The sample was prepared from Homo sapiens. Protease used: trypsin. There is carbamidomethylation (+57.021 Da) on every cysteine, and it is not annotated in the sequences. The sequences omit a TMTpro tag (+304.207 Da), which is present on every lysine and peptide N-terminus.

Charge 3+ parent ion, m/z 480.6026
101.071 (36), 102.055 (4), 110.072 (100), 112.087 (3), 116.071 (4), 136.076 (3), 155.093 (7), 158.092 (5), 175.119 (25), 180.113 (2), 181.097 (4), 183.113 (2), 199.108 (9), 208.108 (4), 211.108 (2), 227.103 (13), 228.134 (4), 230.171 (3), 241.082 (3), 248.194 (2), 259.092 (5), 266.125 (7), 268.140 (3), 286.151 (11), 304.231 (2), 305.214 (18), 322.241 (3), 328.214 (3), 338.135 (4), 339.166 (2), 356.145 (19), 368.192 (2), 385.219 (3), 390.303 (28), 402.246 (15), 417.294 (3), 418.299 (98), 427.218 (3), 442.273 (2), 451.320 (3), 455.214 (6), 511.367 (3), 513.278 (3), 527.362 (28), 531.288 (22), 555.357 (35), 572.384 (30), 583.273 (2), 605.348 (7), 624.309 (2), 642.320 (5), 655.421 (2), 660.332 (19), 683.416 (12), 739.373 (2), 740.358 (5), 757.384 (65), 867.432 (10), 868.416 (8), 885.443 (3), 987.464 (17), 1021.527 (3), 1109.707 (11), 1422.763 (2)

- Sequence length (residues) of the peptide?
  It contains 9 residues.

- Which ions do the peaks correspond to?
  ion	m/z
y1 +R	175.119
y3 +VQ	402.246
y4 +E	531.288
y5 +E	660.332
y6 +P	757.384
y7 +Q	885.443
b1 +L	418.299
b2 +H	555.357
b3 +Q	683.416
y1-NH3	158.092
y2-NH3	286.151
y3-NH3	385.219
y4-H2O	513.278
y5-H2O	642.320
y6-H2O	739.373
y6-NH3	740.358
y7-H2O	867.432
y7-NH3	868.416
b6-NH3	1021.527
a1	390.303
a2	527.362
a3	655.421
int(PE-CO)	199.108
int(PE)	227.103
int(VQ)	228.134
int(EE-H2O)	241.082
int(EE)	259.092
int(HQ)	266.125
int(PEE-H2O)	338.135
int(PEE)	356.145
int(PEEV)	455.214
int(PEEVQ)	583.273
imm(Q)	101.071
imm(E)	102.055
imm(H)	110.072
imm(R-NH3)	112.087
tag ion	305.214

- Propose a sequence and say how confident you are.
  * LHQPEEVQR | 99%

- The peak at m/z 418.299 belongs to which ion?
  The ion at m/z 418.299 is b1, corresponding to the first residue (L), charge 1+.